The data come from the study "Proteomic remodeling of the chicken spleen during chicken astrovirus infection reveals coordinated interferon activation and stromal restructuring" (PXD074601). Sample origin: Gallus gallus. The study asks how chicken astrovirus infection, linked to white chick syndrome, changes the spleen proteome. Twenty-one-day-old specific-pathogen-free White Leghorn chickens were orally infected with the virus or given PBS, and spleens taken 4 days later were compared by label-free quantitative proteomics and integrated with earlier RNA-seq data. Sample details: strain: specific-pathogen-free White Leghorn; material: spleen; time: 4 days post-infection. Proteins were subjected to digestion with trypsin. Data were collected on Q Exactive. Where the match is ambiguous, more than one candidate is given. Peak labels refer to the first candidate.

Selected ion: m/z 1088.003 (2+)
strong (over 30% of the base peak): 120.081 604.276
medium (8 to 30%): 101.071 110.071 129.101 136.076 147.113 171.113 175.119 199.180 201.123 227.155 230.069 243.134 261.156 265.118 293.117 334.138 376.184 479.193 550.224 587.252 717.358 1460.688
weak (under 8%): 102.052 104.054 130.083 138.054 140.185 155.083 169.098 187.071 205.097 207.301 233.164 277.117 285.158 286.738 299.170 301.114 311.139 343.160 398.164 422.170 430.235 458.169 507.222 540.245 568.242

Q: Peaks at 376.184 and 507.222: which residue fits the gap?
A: The residue mass of methionine (M) is 131.040, which matches the gap of 131.038.

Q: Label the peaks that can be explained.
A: y1 +K = 147.113, y2 +N = 261.156, y3 +D = 376.184, y4 +M = 507.222, y5 +P = 604.276, y6 +L = 717.358, y13 = 1460.688, b2 +EY = 293.117, b5 +FGA = 568.242, y1-H2O = 129.101, y5-NH3 = 587.252, b3-H2O = 422.170, b4-H2O = 479.193, b5-H2O = 550.224, a2 = 265.118, a5 = 540.245, internal GE = 187.071, internal SI = 201.123, internal FG = 205.097, internal IE = 243.134, internal YF = 311.139, internal FGE = 334.138, internal PMDN = 458.169, imm(M) = 104.054, imm(F) = 120.081, imm(Y) = 136.076

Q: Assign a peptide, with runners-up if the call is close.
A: EYFGAFGEVESIELPMDNK
P(correct): 99%

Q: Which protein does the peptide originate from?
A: Heteroous nuclear ribonucleoprotein D (HNRNPD, A0A8V0XIC8), residues 173 to 191.

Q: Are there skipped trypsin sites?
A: None present.

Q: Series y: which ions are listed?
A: y1, y2, y3, y4, y5, y6 and y13.

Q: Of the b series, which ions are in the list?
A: b2 and b5.